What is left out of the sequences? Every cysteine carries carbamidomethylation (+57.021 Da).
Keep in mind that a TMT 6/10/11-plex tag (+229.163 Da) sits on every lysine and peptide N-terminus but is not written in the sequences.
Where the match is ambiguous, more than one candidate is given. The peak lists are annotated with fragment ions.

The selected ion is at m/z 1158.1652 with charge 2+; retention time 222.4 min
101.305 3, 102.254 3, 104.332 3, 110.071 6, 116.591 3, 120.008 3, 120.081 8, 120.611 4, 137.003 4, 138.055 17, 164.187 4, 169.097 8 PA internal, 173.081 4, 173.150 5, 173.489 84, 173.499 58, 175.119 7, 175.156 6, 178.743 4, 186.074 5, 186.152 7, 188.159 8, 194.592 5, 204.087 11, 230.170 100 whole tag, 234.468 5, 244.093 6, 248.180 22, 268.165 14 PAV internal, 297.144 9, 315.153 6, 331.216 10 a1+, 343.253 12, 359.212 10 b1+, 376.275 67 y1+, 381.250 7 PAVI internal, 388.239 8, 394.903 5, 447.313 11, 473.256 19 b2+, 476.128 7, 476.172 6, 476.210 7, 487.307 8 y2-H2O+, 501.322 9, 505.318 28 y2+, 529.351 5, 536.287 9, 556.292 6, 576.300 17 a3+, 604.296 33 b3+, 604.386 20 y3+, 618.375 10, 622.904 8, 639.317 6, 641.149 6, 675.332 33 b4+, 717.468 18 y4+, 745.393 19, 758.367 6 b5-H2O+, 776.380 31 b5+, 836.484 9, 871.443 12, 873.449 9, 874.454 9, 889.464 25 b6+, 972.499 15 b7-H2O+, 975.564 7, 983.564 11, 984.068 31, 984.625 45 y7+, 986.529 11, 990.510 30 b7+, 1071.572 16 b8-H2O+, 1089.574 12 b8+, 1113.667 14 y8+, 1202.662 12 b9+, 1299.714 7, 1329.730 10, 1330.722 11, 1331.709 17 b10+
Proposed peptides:
1. ENMATLTVLEPAVIVEK, 99%
Modifications: only the fixed ones | Error: -2.8 ppm | Explained intensity: 52% | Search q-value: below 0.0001 | Residues whose order the peaks leave open: P11-V13

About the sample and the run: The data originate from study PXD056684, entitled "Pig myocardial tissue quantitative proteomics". The sample was prepared from Sus scrofa domesticus. Conditions of this sample: strain: Large White; material: myocardial tissue. Proteolysis: trypsin. Fragmentation was carried out by HCD, with Orbitrap Fusion as the instrument.